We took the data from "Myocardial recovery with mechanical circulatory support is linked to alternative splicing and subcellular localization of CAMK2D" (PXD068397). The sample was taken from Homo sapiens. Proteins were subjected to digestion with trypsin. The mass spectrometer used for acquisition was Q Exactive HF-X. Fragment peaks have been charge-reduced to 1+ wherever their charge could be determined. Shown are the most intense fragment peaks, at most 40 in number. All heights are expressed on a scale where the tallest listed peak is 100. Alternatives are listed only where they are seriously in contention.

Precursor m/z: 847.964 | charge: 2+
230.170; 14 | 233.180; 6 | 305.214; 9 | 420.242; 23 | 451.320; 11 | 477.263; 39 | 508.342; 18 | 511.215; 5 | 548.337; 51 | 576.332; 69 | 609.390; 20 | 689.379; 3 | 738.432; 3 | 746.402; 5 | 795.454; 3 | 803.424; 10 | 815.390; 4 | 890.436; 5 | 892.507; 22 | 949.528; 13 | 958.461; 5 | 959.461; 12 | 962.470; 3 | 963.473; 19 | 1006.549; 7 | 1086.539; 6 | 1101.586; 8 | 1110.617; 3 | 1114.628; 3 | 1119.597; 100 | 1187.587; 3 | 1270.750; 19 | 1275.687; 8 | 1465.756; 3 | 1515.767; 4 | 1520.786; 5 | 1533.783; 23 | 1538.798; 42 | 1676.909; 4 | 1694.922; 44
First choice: [TMTpro]-DGVP[Oxidation]GGPGETGK[TMTpro]
Reliability: probable, 90%
Mods: a TMTpro tag on the N-terminus, oxidation on P4 and a TMTpro tag on K12
Elemental formula: C60[13C]14H121N15[15N]4O25
Explained intensity: 73%
Bonds covered: 11 of 11
From protein: Collagen alpha-3(VI) chain (COL6A3, P12111)
Taxon: Homo sapiens
Precursor neutral mass: 1693.913 Da
Ion assignments:
- 451.320: y1
- 508.342: y2
- 609.390: y3
- 738.432: y4
- 795.454: y5
- 892.507: y6
- 949.528: y7
- 1006.549: y8
- 1119.597: y9
- 1275.687: y11
- 420.242: b1
- 477.263: b2
- 576.332: b3
- 689.379: b4
- 746.402: b5
- 803.424: b6
- 1086.539: b9
- 1187.587: b10
- 1101.586: y9-H2O
- 548.337: a3
- 1694.922: precursor
- 511.215: int(P[Oxidation]GGPGE)
- 305.214: whole tag